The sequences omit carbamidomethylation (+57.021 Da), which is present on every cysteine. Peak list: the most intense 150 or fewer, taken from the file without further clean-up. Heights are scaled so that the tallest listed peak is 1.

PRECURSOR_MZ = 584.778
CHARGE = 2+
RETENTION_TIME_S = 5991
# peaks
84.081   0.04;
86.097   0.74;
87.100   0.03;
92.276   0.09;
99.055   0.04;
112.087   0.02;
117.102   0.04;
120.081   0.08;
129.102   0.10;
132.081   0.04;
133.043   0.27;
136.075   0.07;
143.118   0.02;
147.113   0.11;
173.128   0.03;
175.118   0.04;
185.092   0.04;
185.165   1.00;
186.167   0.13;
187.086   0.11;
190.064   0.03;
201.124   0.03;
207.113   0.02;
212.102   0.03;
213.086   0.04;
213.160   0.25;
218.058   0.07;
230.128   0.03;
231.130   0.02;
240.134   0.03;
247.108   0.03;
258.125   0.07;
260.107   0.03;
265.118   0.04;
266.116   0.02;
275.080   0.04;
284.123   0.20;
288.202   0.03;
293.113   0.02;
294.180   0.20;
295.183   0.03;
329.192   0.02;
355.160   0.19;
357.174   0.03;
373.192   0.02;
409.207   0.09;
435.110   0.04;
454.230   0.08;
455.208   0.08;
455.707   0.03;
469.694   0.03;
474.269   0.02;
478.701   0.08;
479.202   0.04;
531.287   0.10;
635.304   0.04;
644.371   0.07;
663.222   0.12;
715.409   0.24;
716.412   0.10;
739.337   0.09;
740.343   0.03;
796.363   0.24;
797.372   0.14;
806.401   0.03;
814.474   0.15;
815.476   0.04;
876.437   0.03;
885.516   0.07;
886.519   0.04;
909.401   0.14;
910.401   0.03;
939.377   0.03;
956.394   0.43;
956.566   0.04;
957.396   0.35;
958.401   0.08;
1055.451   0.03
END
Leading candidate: LVCGGCLDFK, high
Calculated monoisotopic mass: 1167.5417 Da
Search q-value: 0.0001
Precursor neutral mass: 1167.541 Da
Order taken from the database: G5-L7
Peaks accounted for:
  84.08 imm. K-NH3
  86.10 imm. L/I
  87.10 imm. L/I M+1
  120.08 imm. F
  129.10 y1-H2O
  133.04 imm. C(cam)
  147.11 y1
  185.17 a2
  186.17 a2 M+1
  190.06 int(CG-CO)
  213.16 b2
  218.06 int(CG)
  260.11 int(VC)
  275.08 int(CGG)
  294.18 y2
  295.18 y2 M+1
  373.19 b3
  409.21 y3
  435.11 int(CGGC)
  469.69 y8-H2O 2+
  478.70 y8 2+
  479.20 y8 2+ M+1
  739.34 y6
  740.34 y6 M+1
  796.36 y7
  797.37 y7 M+1
  939.38 y8-NH3
  956.39 y8
  957.40 y8 M+1
  958.40 y8 M+2
  1055.45 y9
Probably co-isolated: DPAAVALGGEIR (2+), giving y1 175.12, b2 213.09, b3 284.12, y2 288.20, b4 355.16, b5 454.23, y4 474.27, y5 531.29, y6 644.37, y7 715.41, y8 814.47, y9 885.52

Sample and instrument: The sample: organism: Thalassiosira pseudonana; strain: CCMP1335; material: whole cells; treatment: zinc added (no cobalt); time: log phase; medium: EDTA-buffered trace metal seawater medium. Digestion was done with trypsin. Source instrument: Q Exactive.